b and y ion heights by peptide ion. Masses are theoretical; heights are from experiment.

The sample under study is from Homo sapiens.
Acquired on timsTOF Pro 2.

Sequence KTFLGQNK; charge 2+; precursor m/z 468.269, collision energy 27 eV
261.16	27	y2
446.24	64	y4
490.30	30	b4
547.32	24	b5
559.32	40	y5
675.38	25	b6
706.39	100	y6
789.43	24	b7
807.44	72	y7

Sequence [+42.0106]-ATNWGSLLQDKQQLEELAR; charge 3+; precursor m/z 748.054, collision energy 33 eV
215.10	57	b2
246.16	15	y2
329.15	75	b3
359.24	38	y3
429.74	37	y7(2+)
488.28	6	y4
515.22	47	b4
557.81	49	y9(2+)
572.25	25	b5
615.33	39	y10(2+)
617.33	44	y5
628.82	29	b11(2+)
659.28	31	b6
679.36	62	y11(2+)
730.41	21	y6
735.90	37	y12(2+)
756.88	49	b13(2+)
772.36	24	b7
792.44	64	y13(2+)
813.42	39	b14(2+)
835.96	54	y14(2+)
858.47	55	y7
864.47	100	y15(2+)
877.94	45	b15(2+)
885.45	25	b8
957.51	49	y16(2+)
986.53	14	y8
999.00	51	b17(2+)
1014.53	56	y17(2+)
1034.52	26	b18(2+)
1065.05	36	y18(2+)
1229.65	25	y10
1384.69	42	b12

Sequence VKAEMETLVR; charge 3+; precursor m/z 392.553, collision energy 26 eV
274.19	15	y2
299.21	11	b3
387.27	26	y3
395.19	11	b7(2+)
428.25	13	b4
488.32	100	y4
538.79	11	y9(2+)
559.29	15	b5
617.36	24	y5
688.33	10	b6
748.40	11	y6
789.38	20	b7
877.44	5	y7
948.48	9	y8

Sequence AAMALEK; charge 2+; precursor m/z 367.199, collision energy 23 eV
274.12	19	b3
276.16	21	y2
345.16	13	b4
389.24	25	y3
460.28	47	y4
591.32	100	y5
662.35	48	y6

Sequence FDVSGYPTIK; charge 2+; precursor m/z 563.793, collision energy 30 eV
260.20	6	y2
263.10	24	b2
361.24	7	y3
362.17	7	b3
449.20	4	b4
458.30	34	y4
506.22	6	b5
621.36	14	y5
669.29	9	b6
678.38	46	y6
765.41	100	y7
864.48	71	y8
867.39	5	b8
979.51	32	y9

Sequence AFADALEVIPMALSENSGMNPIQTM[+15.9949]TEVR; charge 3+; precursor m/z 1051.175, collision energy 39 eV
405.18	64	b4
476.21	42	b5
504.28	65	y4
545.78	99	y9(2+)
589.30	53	b6
602.80	24	y10(2+)
651.31	57	y5
668.32	76	y11(2+)
718.34	67	b7
740.35	78	y13(2+)
752.36	92	y6
817.41	53	b8
861.89	11	y15(2+)
880.42	97	y7
905.41	57	y16(2+)
930.49	93	b9
997.47	72	y18(2+)
1090.56	59	y9
1111.52	66	y20(2+)
1168.06	22	y21(2+)
1204.60	51	y10
1282.11	26	y23(2+)
1335.64	47	y11
1338.66	82	y24(2+)
1374.17	100	y25(2+)
1392.66	22	y12